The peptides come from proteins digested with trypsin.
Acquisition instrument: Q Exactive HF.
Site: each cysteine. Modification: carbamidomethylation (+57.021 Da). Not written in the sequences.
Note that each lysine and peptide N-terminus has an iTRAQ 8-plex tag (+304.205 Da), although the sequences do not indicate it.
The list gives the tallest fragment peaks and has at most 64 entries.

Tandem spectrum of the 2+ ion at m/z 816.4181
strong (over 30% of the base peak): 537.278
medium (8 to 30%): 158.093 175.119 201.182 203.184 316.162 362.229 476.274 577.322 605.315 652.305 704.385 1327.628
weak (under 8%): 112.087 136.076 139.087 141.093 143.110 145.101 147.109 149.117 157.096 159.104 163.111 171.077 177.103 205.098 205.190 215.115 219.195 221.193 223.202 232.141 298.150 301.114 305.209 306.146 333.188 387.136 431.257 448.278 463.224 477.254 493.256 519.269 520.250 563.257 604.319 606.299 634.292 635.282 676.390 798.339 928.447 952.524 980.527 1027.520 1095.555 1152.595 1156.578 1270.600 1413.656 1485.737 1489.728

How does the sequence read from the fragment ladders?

The 2+ precursor at m/z 816.4181 corresponds to a neutral mass of 1630.822 Da.

y ladder, read from the C-terminal end, beginning with water plus a proton (19.018):
y1 175.119: +156.101 = R
y2 232.141: +57.022 = G
y3 333.188: +101.047 = T
y5 537.278: +204.090 = a gap, perhaps F + G
y6 652.305: +115.027 = tentatively D
y8 928.447: +276.142 = a gap, perhaps L/I + Y
y9 1027.520: +99.073 = V
y10 1156.578: +129.058 = E
Intact peptide (MH+) less the final y ion: 475.25 = a gap, perhaps G + N, after taking off the terminal +304.21

Reading from the N-terminal end, the b series starts at a proton (1.007):
b1 362.229: +361.222 = G with the terminal +304.21
b2 476.274: +114.045 = N
b3 605.315: +129.041 = E
b4 704.385: +99.070 = V
b6 980.527: +276.142 = a gap, perhaps L/I + Y
b7 1095.555: +115.028 = tentatively D
b8 1152.595: +57.040 = G

The complement of y 333.188 lies 147.05 from b 1152.595: F

What the steps support is GNEV[276.142 Da][115.028 Da]GFTGR; they leave the rest open.

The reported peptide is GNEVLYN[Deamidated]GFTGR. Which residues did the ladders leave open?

- LY: calculated 276.147, observed 276.142
- N[Deamidated]: calculated 115.027, observed 115.028
The whole peptide comes to 1630.826 Da, against 1630.822 measured.

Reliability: secure, 99%
Peak identities: R-NH3 immonium 112.087; Y immonium 136.076; y1-NH3 158.093; y1 175.119; int(GF-CO) 177.103; int(GF) 205.098; y2-NH3 215.115; y2 232.141; cleaved tag 305.209; int(GFT) 306.146; y3-NH3 316.162; y3 333.188; b1 362.229; a2 448.278; y4-NH3 463.224; b2 476.274; y5-H2O 519.269; y5-NH3 520.250; y5 537.278; a3 577.322; b3 605.315; y6-H2O 634.292; y6-NH3 635.282; y6 652.305; a4 676.390; b4 704.385; y7-NH3 798.339; y8 928.447; b6 980.527; y9 1027.520; b7 1095.555; b8 1152.595; y10 1156.578; y11 1270.600